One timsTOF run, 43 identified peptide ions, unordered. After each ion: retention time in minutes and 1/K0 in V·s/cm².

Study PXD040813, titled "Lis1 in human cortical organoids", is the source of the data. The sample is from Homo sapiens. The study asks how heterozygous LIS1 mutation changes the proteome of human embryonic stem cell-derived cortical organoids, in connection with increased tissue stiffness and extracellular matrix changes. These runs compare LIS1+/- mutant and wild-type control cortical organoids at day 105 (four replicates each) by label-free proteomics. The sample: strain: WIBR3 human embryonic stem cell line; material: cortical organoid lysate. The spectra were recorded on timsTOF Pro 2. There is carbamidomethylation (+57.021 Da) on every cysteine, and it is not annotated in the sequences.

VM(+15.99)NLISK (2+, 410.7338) RT 14.2 min; 1/K0 = 0.747
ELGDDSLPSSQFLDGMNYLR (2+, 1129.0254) RT 79.2 min; 1/K0 = 1.171
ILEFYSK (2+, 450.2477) RT 37.5 min; 1/K0 = 0.775
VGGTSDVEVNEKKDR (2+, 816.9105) RT 7.4 min; 1/K0 = 1.053
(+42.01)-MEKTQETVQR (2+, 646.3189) RT 15.8 min; 1/K0 = 0.913
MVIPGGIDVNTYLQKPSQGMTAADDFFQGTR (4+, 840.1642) RT 82.0 min; 1/K0 = 1.001
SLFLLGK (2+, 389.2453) RT 53.0 min; 1/K0 = 0.721
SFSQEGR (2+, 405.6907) RT 2.9 min; 1/K0 = 0.720
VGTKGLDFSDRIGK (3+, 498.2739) RT 30.8 min; 1/K0 = 0.768
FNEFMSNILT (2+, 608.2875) RT 72.5 min; 1/K0 = 0.872
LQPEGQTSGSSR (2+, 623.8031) RT 4.2 min; 1/K0 = 0.876
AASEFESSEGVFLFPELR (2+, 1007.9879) RT 79.4 min; 1/K0 = 1.112
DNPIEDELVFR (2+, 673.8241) RT 65.1 min; 1/K0 = 0.891
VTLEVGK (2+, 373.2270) RT 18.9 min; 1/K0 = 0.719
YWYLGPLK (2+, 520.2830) RT 58.5 min; 1/K0 = 0.822
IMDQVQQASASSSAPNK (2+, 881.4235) RT 23.9 min; 1/K0 = 1.003
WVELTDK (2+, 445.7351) RT 30.2 min; 1/K0 = 0.752
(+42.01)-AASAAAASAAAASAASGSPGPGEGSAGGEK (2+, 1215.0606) RT 49.8 min; 1/K0 = 1.361
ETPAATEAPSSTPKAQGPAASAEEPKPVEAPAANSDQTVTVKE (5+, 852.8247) RT 38.6 min; 1/K0 = 1.050
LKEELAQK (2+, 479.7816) RT 6.8 min; 1/K0 = 0.796
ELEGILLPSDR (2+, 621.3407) RT 54.8 min; 1/K0 = 0.909
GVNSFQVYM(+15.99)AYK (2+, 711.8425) RT 42.4 min; 1/K0 = 0.945
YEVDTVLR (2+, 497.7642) RT 36.5 min; 1/K0 = 0.806
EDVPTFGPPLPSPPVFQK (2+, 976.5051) RT 73.4 min; 1/K0 = 1.098
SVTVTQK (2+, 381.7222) RT 2.9 min; 1/K0 = 0.701
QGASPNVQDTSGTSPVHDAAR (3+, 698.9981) RT 19.1 min; 1/K0 = 0.924
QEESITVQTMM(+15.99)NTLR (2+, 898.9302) RT 49.9 min; 1/K0 = 1.039
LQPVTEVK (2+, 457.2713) RT 18.4 min; 1/K0 = 0.792
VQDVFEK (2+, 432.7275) RT 18.2 min; 1/K0 = 0.755
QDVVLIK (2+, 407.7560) RT 28.6 min; 1/K0 = 0.728
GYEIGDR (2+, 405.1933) RT 12.7 min; 1/K0 = 0.718
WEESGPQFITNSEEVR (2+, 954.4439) RT 51.2 min; 1/K0 = 1.082
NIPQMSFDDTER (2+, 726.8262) RT 43.9 min; 1/K0 = 0.952
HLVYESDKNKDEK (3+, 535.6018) RT 3.3 min; 1/K0 = 0.804
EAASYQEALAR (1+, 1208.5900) RT 24.3 min; 1/K0 = 1.496
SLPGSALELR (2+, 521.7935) RT 43.5 min; 1/K0 = 0.819
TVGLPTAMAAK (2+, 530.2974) RT 36.1 min; 1/K0 = 0.818
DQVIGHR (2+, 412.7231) RT 0.7 min; 1/K0 = 0.727
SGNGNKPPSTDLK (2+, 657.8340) RT 6.8 min; 1/K0 = 0.903
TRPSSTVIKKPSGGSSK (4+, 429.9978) RT 4.0 min; 1/K0 = 0.793
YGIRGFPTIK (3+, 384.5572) RT 42.4 min; 1/K0 = 0.702
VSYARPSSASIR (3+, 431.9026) RT 15.6 min; 1/K0 = 0.776
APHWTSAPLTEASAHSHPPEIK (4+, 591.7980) RT 45.0 min; 1/K0 = 0.813